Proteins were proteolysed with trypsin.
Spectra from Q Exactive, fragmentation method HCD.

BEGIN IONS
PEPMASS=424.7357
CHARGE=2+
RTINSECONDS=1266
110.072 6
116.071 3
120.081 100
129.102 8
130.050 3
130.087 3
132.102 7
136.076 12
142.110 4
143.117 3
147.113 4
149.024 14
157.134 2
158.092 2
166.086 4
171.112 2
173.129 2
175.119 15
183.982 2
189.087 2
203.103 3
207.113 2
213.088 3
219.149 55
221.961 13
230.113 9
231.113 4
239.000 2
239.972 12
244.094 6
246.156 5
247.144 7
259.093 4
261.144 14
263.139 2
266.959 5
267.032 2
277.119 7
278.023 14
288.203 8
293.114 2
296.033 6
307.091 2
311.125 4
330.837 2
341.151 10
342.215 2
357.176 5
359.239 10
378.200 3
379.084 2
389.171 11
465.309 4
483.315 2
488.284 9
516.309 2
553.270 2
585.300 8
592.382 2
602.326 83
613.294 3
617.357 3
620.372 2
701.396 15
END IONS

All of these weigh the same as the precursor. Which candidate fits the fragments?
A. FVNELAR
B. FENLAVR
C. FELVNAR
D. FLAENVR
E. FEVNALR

A
For the b and y ions, the match counts are 7 for A, 3 for B, 4 for C, 2 for D and 5 for E.

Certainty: 0.99
Interpreted peaks: y1 at 175.119; y2 at 246.156; y3 at 359.239; y4 at 488.284; y5 at 602.326; y6 at 701.396; b2 at 247.144; y1-NH3 at 158.092; y3-NH3 at 342.215; b5-H2O at 585.300; a2 at 219.149; internal NE at 244.094; internal NEL at 357.176; imm. F at 120.081